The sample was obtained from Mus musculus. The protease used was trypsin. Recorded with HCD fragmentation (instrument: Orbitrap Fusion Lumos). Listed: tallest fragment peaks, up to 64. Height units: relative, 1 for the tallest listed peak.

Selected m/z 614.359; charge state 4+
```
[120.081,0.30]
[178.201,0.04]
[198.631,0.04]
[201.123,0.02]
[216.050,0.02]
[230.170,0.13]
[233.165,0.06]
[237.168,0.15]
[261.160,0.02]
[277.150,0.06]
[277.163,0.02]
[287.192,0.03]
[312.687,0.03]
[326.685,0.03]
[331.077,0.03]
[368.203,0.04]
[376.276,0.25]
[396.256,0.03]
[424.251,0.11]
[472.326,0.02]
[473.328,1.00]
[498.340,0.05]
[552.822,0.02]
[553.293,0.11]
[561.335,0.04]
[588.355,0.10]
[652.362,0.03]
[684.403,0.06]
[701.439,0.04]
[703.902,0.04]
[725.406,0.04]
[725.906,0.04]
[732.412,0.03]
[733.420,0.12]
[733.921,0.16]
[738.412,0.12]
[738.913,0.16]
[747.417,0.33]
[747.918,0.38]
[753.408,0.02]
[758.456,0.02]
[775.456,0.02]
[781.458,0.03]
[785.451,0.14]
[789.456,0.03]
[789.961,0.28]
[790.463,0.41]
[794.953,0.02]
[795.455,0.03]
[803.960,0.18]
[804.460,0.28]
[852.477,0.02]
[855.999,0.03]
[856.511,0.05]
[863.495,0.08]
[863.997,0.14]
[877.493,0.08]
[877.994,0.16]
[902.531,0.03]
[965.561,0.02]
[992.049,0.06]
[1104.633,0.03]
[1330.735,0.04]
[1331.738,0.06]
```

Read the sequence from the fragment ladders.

The precursor's neutral mass is 2453.407 Da, given m/z 614.359 and charge 4+.

The y series goes from the C-terminus, and its starting value is water plus a proton (19.018):
y1 376.276: +357.258 = K(+229.16)
y2 473.328: +97.052 = P
y3 588.355: +115.027 = D
y4 701.439: +113.084 = L/I
Gap from the last y ion to MH+: 1752.98 = an unread stretch

b series | from N-terminus | start H+ (1.007):
b1 287.192: +286.185 = G with the terminal +229.16
b2 424.251: +137.059 = H
b3 553.293: +129.042 = E
b4 652.362: +99.069 = V
b5 753.408: +101.046 = T
b6 852.477: +99.069 = V
b7 965.561: +113.084 = L/I

Across the two ladders, b 965.561 to the complement of y 701.439: 788.42 = an unread stretch

Sequence with mass gaps: [TMT6plex]-GHEVTVL{788.42}LDPK[TMT6plex]. L stands for leucine or isoleucine, which have the same mass.

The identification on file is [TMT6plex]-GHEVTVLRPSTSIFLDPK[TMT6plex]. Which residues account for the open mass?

788.42 = RPSTSIF (calculated 788.418)
The peptide's calculated mass is 2453.405 Da.

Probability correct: 0.99
Ions assigned: y1 (376.276), y2 (473.328), y2^2+ (237.168), y3 (588.355), y4 (701.439), b1 (287.192), b2 (424.251), b3 (553.293), b3^2+ (277.150), b4 (652.362), b4^2+ (326.685), b5 (753.408), b6 (852.477), b7 (965.561), b8^2+ (561.335), b11^2+ (703.902), b12^2+ (747.417), b13^2+ (803.960), b14^2+ (877.493), b5-H2O^2+ (368.203), b8-NH3 (1104.633), b8-NH3^2+ (552.822), b12-H2O^2+ (738.412), b13-H2O^2+ (794.953), a2 (396.256), internal VT (201.123), internal IF-CO (233.165), internal IF (261.160), immonium F (120.081), whole tag (230.170), b12-H2O^2+ M+1 (738.913), b12^2+ M+1 (747.918), b13-H2O^2+ M+1 (795.455), b13^2+ M+1 (804.460), b14^2+ M+1 (877.994)